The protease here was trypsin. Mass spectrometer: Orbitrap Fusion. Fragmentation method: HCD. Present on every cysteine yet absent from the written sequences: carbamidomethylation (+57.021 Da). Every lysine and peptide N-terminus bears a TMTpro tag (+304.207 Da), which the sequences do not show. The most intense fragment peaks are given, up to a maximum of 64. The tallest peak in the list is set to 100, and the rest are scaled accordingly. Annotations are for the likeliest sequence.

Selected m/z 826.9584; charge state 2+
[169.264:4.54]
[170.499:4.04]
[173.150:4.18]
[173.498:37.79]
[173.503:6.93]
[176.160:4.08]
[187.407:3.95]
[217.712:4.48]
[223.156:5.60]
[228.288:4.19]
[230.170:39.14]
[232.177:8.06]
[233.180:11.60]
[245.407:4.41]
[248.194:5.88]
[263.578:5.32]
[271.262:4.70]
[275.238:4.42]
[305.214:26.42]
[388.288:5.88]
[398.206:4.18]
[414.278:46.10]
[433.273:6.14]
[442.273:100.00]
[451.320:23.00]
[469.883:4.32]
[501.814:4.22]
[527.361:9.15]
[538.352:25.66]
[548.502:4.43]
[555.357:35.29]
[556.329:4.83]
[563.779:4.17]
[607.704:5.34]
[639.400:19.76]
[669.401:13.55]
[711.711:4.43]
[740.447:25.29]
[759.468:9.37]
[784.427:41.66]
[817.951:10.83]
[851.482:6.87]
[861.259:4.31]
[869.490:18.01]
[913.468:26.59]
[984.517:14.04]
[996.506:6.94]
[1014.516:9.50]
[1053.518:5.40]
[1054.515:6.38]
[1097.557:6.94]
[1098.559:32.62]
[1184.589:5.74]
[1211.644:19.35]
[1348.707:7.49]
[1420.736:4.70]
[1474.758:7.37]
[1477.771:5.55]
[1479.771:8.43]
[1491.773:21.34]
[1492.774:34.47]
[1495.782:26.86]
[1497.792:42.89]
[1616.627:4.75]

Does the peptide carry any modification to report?
No reportable modification.

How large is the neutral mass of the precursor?
Computed: 1651.902 Da. Method: (m/z − 1.00728) × 2.

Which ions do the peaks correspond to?
305.214: tag ion
414.278: a1
442.273: b1
451.320: y1
527.361: a2
538.352: y2
555.357: b2
639.400: y3
669.401: b3
740.447: y4
784.427: b4
817.951: parent-H2O^2
851.482: y5-H2O
869.490: y5
913.468: b5
984.517: y6
996.506: b6-H2O
1014.516: b6
1097.557: b7-H2O
1098.559: y7
1184.589: b8-H2O
1211.644: y8

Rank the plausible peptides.
HLNDETTSK, 99%

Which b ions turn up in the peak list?
b1, b2, b3, b4, b5 and b6.

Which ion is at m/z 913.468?
m/z 913.468 is assigned as b5, that is, the first 5 residues (HLNDE), charge 1+.

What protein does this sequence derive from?
Fam49b protein (Cyrib, B2GUZ9), residues 309 to 317.

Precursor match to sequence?
From the calculated m/z, 826.9586, an error of -0.2 ppm follows.